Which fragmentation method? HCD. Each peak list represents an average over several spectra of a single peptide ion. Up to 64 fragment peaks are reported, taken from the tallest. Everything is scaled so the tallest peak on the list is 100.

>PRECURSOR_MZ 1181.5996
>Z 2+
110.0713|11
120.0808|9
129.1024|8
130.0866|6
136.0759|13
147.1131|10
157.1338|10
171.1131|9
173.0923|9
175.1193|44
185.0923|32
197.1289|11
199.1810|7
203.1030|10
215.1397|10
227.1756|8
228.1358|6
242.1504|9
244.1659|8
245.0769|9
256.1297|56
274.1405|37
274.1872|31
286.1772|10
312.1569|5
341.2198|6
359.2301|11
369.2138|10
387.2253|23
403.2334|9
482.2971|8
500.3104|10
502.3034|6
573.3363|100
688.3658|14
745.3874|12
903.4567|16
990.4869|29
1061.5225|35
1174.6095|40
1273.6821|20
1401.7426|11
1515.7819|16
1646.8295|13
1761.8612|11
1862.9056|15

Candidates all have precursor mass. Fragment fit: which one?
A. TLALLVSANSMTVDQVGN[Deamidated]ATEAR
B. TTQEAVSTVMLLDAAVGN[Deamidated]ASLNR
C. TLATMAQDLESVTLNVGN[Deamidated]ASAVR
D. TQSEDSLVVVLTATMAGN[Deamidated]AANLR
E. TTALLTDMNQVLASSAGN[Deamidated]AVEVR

E, namely TTALLTDMNQVLASSAGN[Deamidated]AVEVR. Matching b and y ions: 4 for A, 2 for B, 5 for C, 2 for D and 21 for E.

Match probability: 99%
Peak annotations:
573.3363  y5
256.1297  b3-H2O
175.1193  y1
1174.6095  y12
274.1405  b3
1061.5225  y11
185.0923  b2-H2O
274.1872  y2
990.4869  y10
387.2253  b4
1273.6821  y13
903.4567  y9
1515.7819  y15
1862.9056  y18
688.3658  y6
1646.8295  y16
745.3874  y7
359.2301  a4
1761.8612  y17
1401.7426  y14
197.1289  internal LT-H2O
203.1030  b2
500.3104  b5
369.2138  b4-H2O
215.1397  internal LT
286.1772  internal TAL
403.2334  y3
173.0923  internal TA
171.1131  internal AV
482.2971  b5-H2O
227.1756  internal LL
199.1810  internal LL-CO
502.3034  y4
228.1358  internal QV
341.2198  internal QVL